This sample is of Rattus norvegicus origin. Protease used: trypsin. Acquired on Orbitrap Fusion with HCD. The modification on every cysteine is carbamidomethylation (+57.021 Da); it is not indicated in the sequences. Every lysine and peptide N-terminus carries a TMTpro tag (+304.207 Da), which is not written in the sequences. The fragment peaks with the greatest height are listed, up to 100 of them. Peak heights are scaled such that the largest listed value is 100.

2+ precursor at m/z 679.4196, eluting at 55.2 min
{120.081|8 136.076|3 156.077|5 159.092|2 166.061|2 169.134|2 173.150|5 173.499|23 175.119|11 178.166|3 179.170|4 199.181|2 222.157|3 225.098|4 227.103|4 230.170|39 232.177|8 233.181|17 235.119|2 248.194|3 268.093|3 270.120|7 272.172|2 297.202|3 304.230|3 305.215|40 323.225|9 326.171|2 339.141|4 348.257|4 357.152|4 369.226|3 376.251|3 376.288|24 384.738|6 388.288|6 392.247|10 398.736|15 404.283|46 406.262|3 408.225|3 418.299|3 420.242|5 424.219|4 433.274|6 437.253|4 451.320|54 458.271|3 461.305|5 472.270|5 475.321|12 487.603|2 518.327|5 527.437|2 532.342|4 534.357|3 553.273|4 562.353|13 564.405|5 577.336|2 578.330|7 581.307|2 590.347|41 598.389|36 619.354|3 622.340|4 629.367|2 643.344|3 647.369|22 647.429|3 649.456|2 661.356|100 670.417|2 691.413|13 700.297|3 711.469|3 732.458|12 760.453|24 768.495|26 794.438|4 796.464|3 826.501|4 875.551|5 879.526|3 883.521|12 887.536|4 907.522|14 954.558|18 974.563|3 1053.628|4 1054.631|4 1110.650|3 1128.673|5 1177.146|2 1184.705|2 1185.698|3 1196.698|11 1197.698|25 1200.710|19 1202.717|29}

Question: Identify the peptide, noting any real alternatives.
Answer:
#1 VAGDIFK	0.99

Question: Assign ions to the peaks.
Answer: 120.081 = Imm-F; 305.215 = intact tag; 376.288 = a1; 404.283 = b1; 451.320 = y1; 475.321 = b2; 532.342 = b3; 598.389 = y2; 647.369 = b4; 670.417 = prec-H2O 2+; 711.469 = y3; 732.458 = a5; 760.453 = b5; 826.501 = y4; 879.526 = a6; 883.521 = y5; 907.522 = b6; 954.558 = y6

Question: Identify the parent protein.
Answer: Sodium-dependent phosphate transport protein 2A (Slc34a1, Q06496), residues 132 to 138 (not unique: other genes encoding it, 1).

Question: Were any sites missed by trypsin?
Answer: None were missed.